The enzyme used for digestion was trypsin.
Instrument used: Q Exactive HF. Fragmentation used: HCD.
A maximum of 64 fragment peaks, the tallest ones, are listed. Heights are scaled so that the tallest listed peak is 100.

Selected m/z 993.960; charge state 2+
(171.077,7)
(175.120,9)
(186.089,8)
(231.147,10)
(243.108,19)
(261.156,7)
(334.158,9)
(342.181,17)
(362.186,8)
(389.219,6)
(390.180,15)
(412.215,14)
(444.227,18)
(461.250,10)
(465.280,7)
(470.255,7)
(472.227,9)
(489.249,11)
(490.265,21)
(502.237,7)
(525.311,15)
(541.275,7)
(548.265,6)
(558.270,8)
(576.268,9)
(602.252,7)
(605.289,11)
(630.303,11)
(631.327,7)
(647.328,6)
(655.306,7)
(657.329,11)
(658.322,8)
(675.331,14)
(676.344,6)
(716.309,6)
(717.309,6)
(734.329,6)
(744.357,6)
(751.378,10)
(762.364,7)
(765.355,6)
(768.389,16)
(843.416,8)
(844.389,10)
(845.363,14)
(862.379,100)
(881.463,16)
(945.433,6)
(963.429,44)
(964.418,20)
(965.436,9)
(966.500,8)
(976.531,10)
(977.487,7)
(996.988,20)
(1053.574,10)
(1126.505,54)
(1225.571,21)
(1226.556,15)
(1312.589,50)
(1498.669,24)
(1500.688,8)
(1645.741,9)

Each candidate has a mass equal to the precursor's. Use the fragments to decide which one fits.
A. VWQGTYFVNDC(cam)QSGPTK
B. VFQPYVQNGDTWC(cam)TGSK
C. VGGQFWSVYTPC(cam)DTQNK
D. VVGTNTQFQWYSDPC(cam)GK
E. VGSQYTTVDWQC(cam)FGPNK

C = VGGQFWSVYTPC(cam)DTQNK. Matched b and y ion counts: 1 for A, 0 for B, 15 for C, 0 for D and 1 for E.

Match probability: 0.99
Fragment assignments: 186.09 is internal GQ, 261.16 is y_2, 334.16 is internal FW, 342.18 is b_4, 389.22 is y_3, 390.18 is internal GGQF, 472.23 is b_5-NH3, 489.25 is b_5, 490.27 is y_4, 605.29 is y_5, 657.33 is b_6-H2O, 675.33 is b_6, 744.36 is b_7-H2O, 762.36 is b_7, 843.42 is b_8-H2O, 844.39 is b_8-NH3, 845.36 is y_7-NH3, 862.38 is y_7, 945.43 is y_8-H2O, 963.43 is y_8, 1126.51 is y_9, 1225.57 is y_10, 1312.59 is y_11, 1498.67 is y_12, 1645.74 is y_13